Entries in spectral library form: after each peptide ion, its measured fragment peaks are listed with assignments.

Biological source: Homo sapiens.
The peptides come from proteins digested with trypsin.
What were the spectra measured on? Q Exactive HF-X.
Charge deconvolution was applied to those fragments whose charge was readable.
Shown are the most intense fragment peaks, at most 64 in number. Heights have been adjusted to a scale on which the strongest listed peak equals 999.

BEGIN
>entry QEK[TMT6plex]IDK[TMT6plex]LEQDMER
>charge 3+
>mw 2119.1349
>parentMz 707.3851
101.071 , 106 a1; 102.055 , 90 imm E; 104.053 , 46 imm M; 110.072 , 334; 112.087 , 71 imm R-NH3; 115.087 , 58; 116.071 , 50; 120.081 , 96; 136.076 , 103; 155.126 , 60
156.124 , 76; 158.093 , 88 y1-NH3; 158.136 , 57; 173.150 , 122; 175.120 , 663 y1; 176.160 , 59; 186.153 , 62; 188.160 , 50; 201.088 , 56; 213.088 , 48
214.536 , 47; 226.119 , 59; 230.171 , 995 whole tag; 241.083 , 47 b2-NH3; 248.182 , 70; 287.136 , 47 y2-NH3; 313.247 , 70; 330.271 , 58; 376.277 , 324; 435.203 , 486 y3
489.361 , 73; 615.369 , 61 b3; 617.421 , 46; 678.290 , 92 y5; 728.450 , 47 b4; 807.330 , 62 y6; 920.415 , 49 y7; 966.583 , 54; 1077.611 , 86; 1121.553 , 121
1175.678 , 57; 1183.710 , 61 b6-NH3; 1200.735 , 51 b6; 1258.644 , 113; 1277.672 , 342 y8; 1304.665 , 50; 1313.827 , 48 b7; 1395.708 , 82; 1442.863 , 81 b8; 1651.901 , 47
1668.932 , 183 b10-NH3; 1685.950 , 490 b10; 1708.930 , 78; 1788.855 , 58; 1864.049 , 50; 1928.987 , 140 b12-NH3; 1931.979 , 51; 1946.005 , 393; 1949.008 , 372; 1963.018 , 134
1965.021 , 381; 2102.136 , 171; 2104.125 , 419; 2121.145 , 999
END
P(correct): 0.99